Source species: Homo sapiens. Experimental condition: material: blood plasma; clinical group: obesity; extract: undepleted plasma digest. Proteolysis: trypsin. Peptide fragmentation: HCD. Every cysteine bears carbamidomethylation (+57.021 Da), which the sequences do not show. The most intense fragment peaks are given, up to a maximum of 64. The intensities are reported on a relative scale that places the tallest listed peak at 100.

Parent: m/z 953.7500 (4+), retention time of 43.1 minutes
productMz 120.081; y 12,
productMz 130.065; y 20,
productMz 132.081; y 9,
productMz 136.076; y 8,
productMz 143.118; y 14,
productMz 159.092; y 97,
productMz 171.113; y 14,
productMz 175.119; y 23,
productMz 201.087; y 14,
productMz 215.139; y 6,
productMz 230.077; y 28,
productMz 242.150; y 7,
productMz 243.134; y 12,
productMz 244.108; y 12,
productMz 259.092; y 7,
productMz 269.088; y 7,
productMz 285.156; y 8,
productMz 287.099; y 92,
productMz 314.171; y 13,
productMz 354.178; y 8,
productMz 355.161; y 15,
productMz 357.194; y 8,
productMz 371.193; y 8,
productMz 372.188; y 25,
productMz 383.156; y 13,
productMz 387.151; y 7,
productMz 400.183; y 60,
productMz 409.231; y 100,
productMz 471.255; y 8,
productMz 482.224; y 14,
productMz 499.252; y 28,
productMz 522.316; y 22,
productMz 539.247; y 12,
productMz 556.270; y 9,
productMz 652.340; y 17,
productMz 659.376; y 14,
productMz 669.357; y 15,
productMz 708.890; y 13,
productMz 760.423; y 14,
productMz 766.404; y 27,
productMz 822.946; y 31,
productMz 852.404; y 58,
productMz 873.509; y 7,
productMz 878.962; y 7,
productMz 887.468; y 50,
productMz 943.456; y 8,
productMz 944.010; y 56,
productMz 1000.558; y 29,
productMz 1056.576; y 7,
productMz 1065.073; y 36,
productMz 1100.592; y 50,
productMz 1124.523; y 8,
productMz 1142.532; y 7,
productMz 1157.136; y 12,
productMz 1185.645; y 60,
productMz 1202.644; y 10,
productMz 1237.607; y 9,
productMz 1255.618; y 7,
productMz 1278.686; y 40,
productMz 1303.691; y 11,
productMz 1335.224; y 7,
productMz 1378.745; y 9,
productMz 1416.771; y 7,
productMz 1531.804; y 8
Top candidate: DNGLVGIEEQSLWGLAELLELDLTSNQLTHLPHR at M+1
How sure: fairly confident
Mods: none; Calculated monoisotopic mass: 3809.9588 Da; Species: Homo sapiens; Measured neutral mass: 3810.971 Da (M+1 peak)
Fragment assignments:
mz,ion
409.231,y3
159.092,immonium W
287.099,b3
1185.645,y21 2+
400.183,b4
944.010,y16 2+
887.468,y15 2+
1100.592,y19 2+
1278.686,y22 2+
1065.073,y18 2+
822.946,y14 2+
1000.558,y17 2+
499.252,b5
230.077,b2
766.404,y13 2+
372.188,a4
175.119,y1
522.316,y4
669.357,b7
760.423,y6
143.118,internal-GL-CO
201.087,internal-AE
171.113,internal-GL
659.376,y5
482.224,b5-NH3
383.156,b4-NH3
708.890,y12 2+
314.171,internal-LAE
244.108,internal-WG
1157.136,y20 2+
243.134,internal-IE
539.247,b6-NH3
1303.691,y11
1202.644,y10
1237.607,b12-H2O
556.270,b6
1378.745,y24 2+
371.193,internal-GLAE
471.255,a5
357.194,internal-LWG
285.156,internal-NGL
1124.523,b11-H2O
1531.804,y13
1255.618,b12
387.151,internal-EEQ
269.088,b3-H2O
1335.224,y23 2+
1416.771,y12
873.509,y7
259.092,internal-EE
1142.532,b11
878.962,y15-NH3 2+
242.150,internal-QL
215.139,internal-LT